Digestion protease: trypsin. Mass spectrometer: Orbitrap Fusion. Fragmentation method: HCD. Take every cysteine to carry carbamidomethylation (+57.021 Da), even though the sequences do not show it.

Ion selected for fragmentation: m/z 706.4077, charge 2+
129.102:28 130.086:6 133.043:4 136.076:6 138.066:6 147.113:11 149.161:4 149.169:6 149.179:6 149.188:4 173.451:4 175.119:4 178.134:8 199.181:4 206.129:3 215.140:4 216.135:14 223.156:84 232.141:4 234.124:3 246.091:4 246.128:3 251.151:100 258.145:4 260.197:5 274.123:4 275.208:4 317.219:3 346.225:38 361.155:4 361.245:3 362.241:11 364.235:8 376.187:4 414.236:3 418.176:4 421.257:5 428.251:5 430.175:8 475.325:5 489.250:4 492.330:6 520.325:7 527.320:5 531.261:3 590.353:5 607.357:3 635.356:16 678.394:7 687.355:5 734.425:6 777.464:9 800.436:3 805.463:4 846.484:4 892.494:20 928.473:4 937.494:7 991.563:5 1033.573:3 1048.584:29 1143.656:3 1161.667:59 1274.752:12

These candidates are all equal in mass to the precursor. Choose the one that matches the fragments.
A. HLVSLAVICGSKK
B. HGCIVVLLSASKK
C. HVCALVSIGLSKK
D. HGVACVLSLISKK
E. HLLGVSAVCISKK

E, namely HLLGVSAVCISKK. b and y ions that find a matching peak: 6 for A, 5 for B, 6 for C, 6 for D and 20 for E.

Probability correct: 99%
Fragment assignments: 129.102 [y1-H2O+]; 130.086 [y1-NH3+]; 133.043 [immonium C(cam)]; 147.113 [y1+]; 216.135 [int(SK)]; 223.156 [a2+]; 246.128 [int(CI-CO)]; 251.151 [b2+]; 258.145 [int(VSA)]; 274.123 [int(CI)]; 275.208 [y2+]; 346.225 [b3-H2O+]; 361.155 [int(CIS)]; 362.241 [y3+]; 364.235 [b3+]; 418.176 [int(SAVC)]; 421.257 [b4+]; 475.325 [y4+]; 489.250 [int(CISK)]; 492.330 [a5+]; 520.325 [b5+]; 607.357 [b6+]; 635.356 [y5+]; 678.394 [b7+]; 734.425 [y6+]; 777.464 [b8+]; 805.463 [y7+]; 892.494 [y8+]; 937.494 [b9+]; 991.563 [y9+]; 1048.584 [y10+]; 1143.656 [y11-H2O+]; 1161.667 [y11+]; 1274.752 [y12+]